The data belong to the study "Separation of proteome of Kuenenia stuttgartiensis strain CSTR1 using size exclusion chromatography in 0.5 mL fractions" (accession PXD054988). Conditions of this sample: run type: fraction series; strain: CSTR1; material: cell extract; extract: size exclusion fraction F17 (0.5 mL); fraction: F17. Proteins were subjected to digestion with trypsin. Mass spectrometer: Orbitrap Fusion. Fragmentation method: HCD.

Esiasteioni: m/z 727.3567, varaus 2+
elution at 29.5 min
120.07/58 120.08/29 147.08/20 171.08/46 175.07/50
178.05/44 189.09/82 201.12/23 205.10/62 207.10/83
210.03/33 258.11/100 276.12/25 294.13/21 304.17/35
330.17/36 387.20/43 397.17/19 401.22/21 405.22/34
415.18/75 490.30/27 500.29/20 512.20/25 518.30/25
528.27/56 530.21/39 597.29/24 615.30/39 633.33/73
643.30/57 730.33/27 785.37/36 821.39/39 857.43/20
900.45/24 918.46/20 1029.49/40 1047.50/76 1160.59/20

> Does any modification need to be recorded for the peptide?
Modifications to report: none.

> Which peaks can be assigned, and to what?
y1 = 120.07, y2 = 207.10, y3 = 294.13, y8 = 821.39, b2 = 205.10, b3 = 304.17, b4 = 405.22, b5 = 518.30, b6 = 633.33, b9 = 918.46, b10 = 1047.50, b11 = 1160.59, y2-H2O = 189.09, y3-H2O = 276.12, b4-H2O = 387.20, b5-H2O = 500.29, b9-H2O = 900.45, b10-H2O = 1029.49, a5 = 490.30, int(SS-CO) = 147.08, int(SS) = 175.07, int(VT) = 201.12, int(TLD) = 330.17, int(PSTE) = 415.18, int(PSTEI) = 528.27, int(PSTEIS) = 615.30, immonium F = 120.08

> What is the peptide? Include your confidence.
FGVTLDPSTEISST
Match confidence: 0.99

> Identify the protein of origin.
LL-diaminopimelate aminotransferase (dapC, Q1Q3U7, Kuenenia stuttgartiensis), residues 87 to 100.

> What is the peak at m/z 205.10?
The peak at m/z 205.10 is b2: the first 2 residues (FG), charge 1+.